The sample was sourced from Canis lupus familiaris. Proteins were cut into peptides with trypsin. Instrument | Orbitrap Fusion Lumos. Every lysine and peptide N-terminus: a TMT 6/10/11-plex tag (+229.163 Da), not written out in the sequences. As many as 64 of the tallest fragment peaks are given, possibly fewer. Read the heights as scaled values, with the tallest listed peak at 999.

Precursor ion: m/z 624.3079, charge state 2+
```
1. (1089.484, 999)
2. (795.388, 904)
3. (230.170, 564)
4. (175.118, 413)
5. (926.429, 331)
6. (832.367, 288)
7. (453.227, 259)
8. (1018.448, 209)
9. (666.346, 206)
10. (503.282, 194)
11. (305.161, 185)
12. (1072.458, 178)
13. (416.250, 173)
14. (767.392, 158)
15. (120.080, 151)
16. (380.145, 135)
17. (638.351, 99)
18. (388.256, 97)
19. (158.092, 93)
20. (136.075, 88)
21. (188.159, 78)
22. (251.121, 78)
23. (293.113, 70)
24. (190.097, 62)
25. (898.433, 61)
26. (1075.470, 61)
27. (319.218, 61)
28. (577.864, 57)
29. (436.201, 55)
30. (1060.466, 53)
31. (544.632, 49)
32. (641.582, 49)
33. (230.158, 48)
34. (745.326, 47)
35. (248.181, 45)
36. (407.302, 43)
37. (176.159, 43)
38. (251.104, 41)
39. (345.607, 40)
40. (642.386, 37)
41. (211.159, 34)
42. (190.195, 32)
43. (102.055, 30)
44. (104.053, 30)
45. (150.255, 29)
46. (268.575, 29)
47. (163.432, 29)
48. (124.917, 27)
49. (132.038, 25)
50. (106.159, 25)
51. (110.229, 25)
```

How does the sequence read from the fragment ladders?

Precursor m/z 624.3079 at 2+ works out to 1246.601 Da neutral mass.

y fragments, read from the C-terminus, starting with one water and one proton (19.018):
y1 175.118: +156.100 = R
y3 453.227: +278.109 = a mass that would fit D + Y, or F + M
y? 832.367: +379.140 = a gap (residues unknown)
Subtract the last y ion from the whole peptide (MH+): 415.24 = W with the terminal +229.16

The b ladder begins at 1.007 (a proton) and is read from the N-terminus:
b1 416.250: +415.243 = W with the terminal +229.16
b2 503.282: +87.032 = S
b3 666.346: +163.064 = Y
b4 795.388: +129.042 = E
b5 926.429: +131.041 = M
Remainder from the last b ion to MH+ minus water: 303.17 = a mass that would fit F + R

b 926.429 plus y 175.118 differs from the neutral mass plus two protons by 147.07 = F

The peptide that matches is WSYEMFR, with a calculated mass of 1246.601 Da.

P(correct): 99%
Fragment ions: E immonium 102.055; M immonium 104.053; F immonium 120.080; Y immonium 136.075; y1-NH3 158.092; y1 175.118; tag ion 230.170; int. SY 251.104; int. YE 293.113; y2-NH3 305.161; int. SYE 380.145; a1 388.256; b1 416.250; y3-NH3 436.201; y3 453.227; b2 503.282; a3 638.351; b3 666.346; a4 767.392; b4 795.388; y6 832.367; a5 898.433; b5 926.429